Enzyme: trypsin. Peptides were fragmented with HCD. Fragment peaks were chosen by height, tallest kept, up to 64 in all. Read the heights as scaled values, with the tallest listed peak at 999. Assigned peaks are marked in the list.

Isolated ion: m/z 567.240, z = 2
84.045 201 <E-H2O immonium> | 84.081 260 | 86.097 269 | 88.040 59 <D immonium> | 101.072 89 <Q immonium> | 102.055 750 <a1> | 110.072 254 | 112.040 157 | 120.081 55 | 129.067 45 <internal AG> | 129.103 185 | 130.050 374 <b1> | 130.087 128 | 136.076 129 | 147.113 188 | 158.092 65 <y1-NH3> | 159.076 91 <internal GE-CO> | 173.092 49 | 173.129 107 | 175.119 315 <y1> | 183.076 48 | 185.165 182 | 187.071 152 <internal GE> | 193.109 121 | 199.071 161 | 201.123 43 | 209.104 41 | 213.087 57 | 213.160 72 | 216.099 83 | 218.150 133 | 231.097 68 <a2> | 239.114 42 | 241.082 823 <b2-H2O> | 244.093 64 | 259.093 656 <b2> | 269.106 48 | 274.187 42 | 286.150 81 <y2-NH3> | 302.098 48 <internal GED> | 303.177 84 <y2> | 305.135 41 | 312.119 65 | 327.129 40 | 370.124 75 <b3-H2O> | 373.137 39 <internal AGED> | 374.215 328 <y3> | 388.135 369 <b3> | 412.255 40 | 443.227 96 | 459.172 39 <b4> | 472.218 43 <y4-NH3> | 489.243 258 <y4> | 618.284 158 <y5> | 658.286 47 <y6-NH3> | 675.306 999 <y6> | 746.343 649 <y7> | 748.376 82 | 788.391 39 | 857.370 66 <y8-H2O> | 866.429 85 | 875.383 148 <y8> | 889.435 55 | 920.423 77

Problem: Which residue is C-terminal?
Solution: Arginine (R)

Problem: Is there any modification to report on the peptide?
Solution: Yes. Mods: acetylation on the N-terminus.

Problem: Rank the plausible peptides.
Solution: (ac)-SEEAGEDAQR, probability 99%

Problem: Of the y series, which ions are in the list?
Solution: y1, y2, y3, y4, y5, y6, y7 and y8.